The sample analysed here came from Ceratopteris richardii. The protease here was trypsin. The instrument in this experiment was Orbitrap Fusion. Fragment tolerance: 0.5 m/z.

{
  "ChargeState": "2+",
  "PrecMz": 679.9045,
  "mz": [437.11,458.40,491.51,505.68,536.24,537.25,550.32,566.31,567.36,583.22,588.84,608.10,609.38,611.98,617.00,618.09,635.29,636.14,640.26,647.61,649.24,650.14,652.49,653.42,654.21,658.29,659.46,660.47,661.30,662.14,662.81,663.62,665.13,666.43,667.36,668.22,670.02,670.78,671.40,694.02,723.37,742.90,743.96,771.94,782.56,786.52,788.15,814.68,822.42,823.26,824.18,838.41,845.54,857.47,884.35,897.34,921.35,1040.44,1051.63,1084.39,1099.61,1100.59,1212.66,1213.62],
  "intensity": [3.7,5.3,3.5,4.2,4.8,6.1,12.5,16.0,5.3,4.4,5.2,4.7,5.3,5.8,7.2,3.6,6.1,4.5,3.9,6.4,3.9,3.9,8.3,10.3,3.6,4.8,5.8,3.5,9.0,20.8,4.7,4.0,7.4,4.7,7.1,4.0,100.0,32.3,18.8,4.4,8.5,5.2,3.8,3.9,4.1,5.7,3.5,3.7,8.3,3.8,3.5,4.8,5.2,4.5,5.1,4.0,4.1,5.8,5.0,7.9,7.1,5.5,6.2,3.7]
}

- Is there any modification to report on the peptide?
  Negative.

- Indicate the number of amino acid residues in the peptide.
  Peptide length = 12 residues.

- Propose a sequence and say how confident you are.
  RSSEQLLTIALK
Posterior probability: 98%
Alternatives: none close

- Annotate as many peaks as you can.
  1099.61 (b10) | 550.32 (b10 2+) | 1212.66 (b11) | 1100.59 (b10 isotope) | 1213.62 (b11 isotope)